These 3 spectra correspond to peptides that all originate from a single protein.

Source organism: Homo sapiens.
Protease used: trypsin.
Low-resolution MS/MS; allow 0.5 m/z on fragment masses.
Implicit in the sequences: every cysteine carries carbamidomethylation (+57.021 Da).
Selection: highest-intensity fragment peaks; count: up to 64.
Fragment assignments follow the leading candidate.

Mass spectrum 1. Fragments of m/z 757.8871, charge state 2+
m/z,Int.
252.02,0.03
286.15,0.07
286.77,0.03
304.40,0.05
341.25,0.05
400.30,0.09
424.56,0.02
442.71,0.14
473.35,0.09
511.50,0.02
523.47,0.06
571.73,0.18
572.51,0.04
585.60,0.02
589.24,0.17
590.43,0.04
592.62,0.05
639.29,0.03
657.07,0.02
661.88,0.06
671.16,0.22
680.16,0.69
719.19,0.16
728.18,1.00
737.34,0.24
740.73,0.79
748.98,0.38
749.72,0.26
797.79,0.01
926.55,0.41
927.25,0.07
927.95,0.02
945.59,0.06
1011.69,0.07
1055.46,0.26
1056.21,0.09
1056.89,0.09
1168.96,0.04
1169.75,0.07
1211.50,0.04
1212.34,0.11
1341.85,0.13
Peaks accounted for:
* 304.40 = y2
* 589.24 = y4
* 945.59 = y7
* 473.35 = y7^2
* 926.55 = b8
* 1055.46 = b9
* 1211.50 = b10
* 671.16 = b11^2
* 657.07 = y10-H2O^2
* 748.98 = precursor-H2O^2
* 749.72 = precursor-NH3^2
* 590.43 = y4 isotope
Leading candidate: LAEQQRAEERER
Confidence: near certain
Other possibilities: nothing close

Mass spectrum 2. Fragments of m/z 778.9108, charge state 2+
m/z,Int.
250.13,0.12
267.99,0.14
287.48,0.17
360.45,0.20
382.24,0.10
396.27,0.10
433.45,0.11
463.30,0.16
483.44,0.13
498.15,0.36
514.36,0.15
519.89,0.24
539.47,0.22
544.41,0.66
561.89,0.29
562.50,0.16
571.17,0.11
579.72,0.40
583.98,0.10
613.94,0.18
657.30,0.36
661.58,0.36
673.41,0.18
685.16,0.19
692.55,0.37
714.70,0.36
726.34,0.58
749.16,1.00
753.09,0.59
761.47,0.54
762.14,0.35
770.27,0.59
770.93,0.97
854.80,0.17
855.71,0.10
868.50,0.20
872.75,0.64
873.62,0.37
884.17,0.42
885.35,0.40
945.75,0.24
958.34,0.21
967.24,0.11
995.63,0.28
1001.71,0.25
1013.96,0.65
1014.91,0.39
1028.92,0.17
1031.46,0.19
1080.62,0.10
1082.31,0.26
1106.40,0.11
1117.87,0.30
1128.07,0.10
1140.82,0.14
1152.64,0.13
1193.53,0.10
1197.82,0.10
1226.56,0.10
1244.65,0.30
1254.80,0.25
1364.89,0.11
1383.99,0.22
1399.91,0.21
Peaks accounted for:
* 544.41 = y4
* 673.41 = y5
* 872.75 = y7
* 1001.71 = y8
* 579.72 = y9^2
* 1254.80 = b11
* 1140.82 = y9-NH3
* 382.24 = b4-H2O
* 539.47 = b5-NH3
* 995.63 = b9-H2O
* 1364.89 = b12-H2O
* 770.27 = precursor-H2O^2
* 873.62 = y7 isotope
Leading candidate: AQAEREAKELQQR
Confidence: very likely
Other possibilities: nothing close

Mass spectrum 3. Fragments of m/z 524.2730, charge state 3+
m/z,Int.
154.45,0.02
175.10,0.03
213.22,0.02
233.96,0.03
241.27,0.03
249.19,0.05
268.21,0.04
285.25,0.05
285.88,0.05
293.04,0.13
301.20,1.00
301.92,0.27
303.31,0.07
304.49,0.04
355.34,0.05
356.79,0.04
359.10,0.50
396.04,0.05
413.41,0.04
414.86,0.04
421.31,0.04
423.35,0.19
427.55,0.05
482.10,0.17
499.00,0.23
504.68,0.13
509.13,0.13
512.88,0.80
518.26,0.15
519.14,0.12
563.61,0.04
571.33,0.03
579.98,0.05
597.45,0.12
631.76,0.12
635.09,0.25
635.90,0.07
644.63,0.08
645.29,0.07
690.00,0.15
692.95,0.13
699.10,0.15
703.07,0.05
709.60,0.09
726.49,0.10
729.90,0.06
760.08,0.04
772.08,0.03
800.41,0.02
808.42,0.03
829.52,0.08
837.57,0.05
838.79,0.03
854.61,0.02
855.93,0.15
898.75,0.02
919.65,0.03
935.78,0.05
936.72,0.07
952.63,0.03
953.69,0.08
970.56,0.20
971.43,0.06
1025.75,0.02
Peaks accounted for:
* 175.10 = y1
* 303.31 = y2
* 301.20 = y5^2
* 359.10 = y6^2
* 423.35 = y7^2
* 579.98 = y10^2
* 413.41 = b3
* 597.45 = b5
* 726.49 = b6
* 970.56 = b8
* 699.10 = b12^2
* 268.21 = b2-NH3
* 690.00 = b12-H2O^2
* 635.09 = b11^2 or y11-H2O^2
* 971.43 = b8 isotope
Leading candidate: QRQLAEEDAARQR
Confidence: near certain
Other possibilities: nothing close

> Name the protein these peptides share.
Plectin (PLEC, Q15149).